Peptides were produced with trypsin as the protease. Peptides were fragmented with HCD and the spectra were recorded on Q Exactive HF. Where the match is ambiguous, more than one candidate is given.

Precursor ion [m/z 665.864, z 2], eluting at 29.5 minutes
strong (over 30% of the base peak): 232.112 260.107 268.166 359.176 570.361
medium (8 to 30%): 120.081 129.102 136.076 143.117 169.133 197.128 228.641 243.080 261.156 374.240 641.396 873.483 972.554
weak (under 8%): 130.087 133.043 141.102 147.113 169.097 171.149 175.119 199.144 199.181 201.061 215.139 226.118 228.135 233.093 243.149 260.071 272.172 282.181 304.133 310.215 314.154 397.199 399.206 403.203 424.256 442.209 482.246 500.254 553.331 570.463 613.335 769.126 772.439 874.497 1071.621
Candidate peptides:
- VC[Carbamidomethyl]VVTMAPVINK (secure, 99%)
Mods: carbamidomethylation on C2 | Elemental formula: C58H103N15O16S2 | Share of listed intensity explained: 77% | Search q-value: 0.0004
Peaks accounted for: 129.102 [y1-H2O]; 130.087 [y1-NH3]; 133.043 [imm. C(cam)]; 141.102 [AP-CO internal]; 147.113 [y1]; 169.097 [AP internal]; 169.133 [PV-CO internal]; 171.149 [VV-CO internal]; 197.128 [PV internal]; 199.144 [VV internal]; 228.135 [IN internal]; 232.112 [a2]; 260.107 [b2]; 261.156 [y2]; 268.166 [APV internal]; 304.133 [TMA internal]; 310.215 [PVI internal]; 359.176 [b3]; 374.240 [y3]; 399.206 [MAPV internal]; 403.203 [VTMA internal]; 424.256 [PVIN internal]; 553.331 [y5-NH3]; 570.361 [y5]; 641.396 [y6]; 772.439 [y7]; 873.483 [y8]; 972.554 [y9]; 1071.621 [y10]